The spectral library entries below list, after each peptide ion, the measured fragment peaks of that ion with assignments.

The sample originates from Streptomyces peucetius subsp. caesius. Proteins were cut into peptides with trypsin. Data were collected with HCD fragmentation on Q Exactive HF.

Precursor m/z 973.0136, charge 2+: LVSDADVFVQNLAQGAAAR
136.076 : 30
167.092 : 6
175.119 : 24 (y1)
183.112 : 6
185.165 : 10 (a2)
197.129 : 6
213.161 : 9 (b2)
243.136 : 6
272.173 : 21
274.102 : 6 (int SDA)
293.114 : 31
300.167 : 5 (y3-NH3)
301.520 : 19
317.190 : 5 (y3)
331.144 : 7
364.152 : 34
371.208 : 10 (y4-NH3)
373.173 : 6 (int VSDA)
376.152 : 9
385.257 : 7
389.129 : 13 (int SDAD)
389.180 : 5
404.143 : 20
445.254 : 13 (y5)
471.266 : 6
488.198 : 10
505.191 : 6
516.294 : 8
533.186 : 29
555.281 : 6
573.310 : 6 (y6)
586.210 : 6
601.288 : 7 (b6)
602.300 : 7
604.223 : 39
644.343 : 13 (y7)
700.369 : 6
710.362 : 5
728.493 : 5
729.410 : 25
749.342 : 6
757.435 : 6 (y8)
765.886 : 6 (y15++)
858.458 : 14
871.468 : 16 (y9)
934.356 : 16
982.518 : 7 (y10-NH3)
999.525 : 30 (y10)
1012.561 : 100
1083.597 : 49
1098.596 : 30 (y11)
1113.634 : 6
1120.553 : 6
1211.651 : 17
1212.637 : 7
1245.662 : 41 (y12)
1256.681 : 12
1342.698 : 10
1344.724 : 9 (y13)
1368.737 : 7
1369.749 : 11
1459.769 : 10 (y14)
1598.879 : 6
1732.839 : 6 (y17)
Conf.: secure

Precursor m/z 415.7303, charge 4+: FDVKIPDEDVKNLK
115.087 : 11
120.081 : 100 (Imm-F)
123.117 : 3
129.066 : 3
129.103 : 75 (y1-H2O)
130.065 : 4
130.087 : 10 (y1-NH3)
136.076 : 4
141.066 : 7
143.082 : 5
143.118 : 3
147.113 : 11 (y1)
155.118 : 3
157.133 : 4
158.093 : 6
159.113 : 18
171.113 : 4
173.129 : 12
175.119 : 25
183.150 : 4
185.092 : 5
187.108 : 19
197.129 : 12
197.165 : 5
199.181 : 5
200.140 : 5
201.123 : 7
202.108 : 5
207.112 : 4
213.087 : 12
215.139 : 13
216.122 : 10
217.098 : 6
225.123 : 4
228.171 : 8
235.107 : 5 (a2)
242.185 : 4 (y2-H2O)
243.134 : 4
260.197 : 10 (y2)
263.103 : 7 (b2)
288.206 : 9
301.205 : 11 (y5++)
301.500 : 3
342.129 : 3 (int PDE)
343.204 : 3
344.977 : 4
374.240 : 10 (y3)
375.231 : 5
389.251 : 22
456.280 : 7 (int DVKI)
457.156 : 8 (int PDED)
459.301 : 4
488.309 : 6
502.337 : 17 (y4)
529.278 : 15 (y9++)
530.338 : 7
535.253 : 4
589.369 : 19
601.401 : 8 (y5)
643.418 : 14
688.424 : 12
716.439 : 4
960.498 : 6 (y8)
1057.550 : 6 (y9)
Conf.: secure